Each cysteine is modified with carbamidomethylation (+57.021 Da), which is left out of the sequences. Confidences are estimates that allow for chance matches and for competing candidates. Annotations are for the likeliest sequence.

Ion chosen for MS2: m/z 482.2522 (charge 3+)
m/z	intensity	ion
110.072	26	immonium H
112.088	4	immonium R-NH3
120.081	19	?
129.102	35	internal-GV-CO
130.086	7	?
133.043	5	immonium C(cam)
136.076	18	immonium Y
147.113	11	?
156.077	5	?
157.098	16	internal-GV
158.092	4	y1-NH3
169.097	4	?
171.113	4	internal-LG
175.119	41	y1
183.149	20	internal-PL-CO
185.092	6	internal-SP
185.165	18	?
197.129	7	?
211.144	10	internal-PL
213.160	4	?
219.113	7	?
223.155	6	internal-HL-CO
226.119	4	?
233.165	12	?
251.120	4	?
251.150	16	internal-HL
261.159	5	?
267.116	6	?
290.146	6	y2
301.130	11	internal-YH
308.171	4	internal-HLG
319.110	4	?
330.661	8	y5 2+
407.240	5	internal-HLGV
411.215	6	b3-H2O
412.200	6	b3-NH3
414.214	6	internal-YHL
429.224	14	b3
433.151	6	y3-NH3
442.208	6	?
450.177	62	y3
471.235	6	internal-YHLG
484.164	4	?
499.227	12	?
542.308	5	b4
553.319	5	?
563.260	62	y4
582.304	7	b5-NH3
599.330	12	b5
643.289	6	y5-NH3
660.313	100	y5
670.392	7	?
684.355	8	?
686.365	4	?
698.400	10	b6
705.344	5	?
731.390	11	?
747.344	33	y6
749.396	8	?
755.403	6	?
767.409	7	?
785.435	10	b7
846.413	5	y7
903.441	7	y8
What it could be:
#1 KYHLGVSPLCDR, 99%
Calculated monoisotopic mass: 1443.7293 Da | Mass error: +3.8 ppm | Share of listed intensity explained: 75% | Backbone bonds with an ion: 9 of 11 | Source protein: High affinity 3',5'-cyclic-AMP phosphodiesterase 7A (PDE7A, Q13946) | Protein positions: 393-404 | Protein's organism: Homo sapiens | Precursor neutral mass: 1443.735 Da

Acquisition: The sample originates from Homo sapiens. Recorded for this sample: strain: HEK293T; material: cells; method: Q Exactive, data-dependent MS/MS. The protein sample was treated with trypsin for digestion. The data were collected using HCD fragmentation.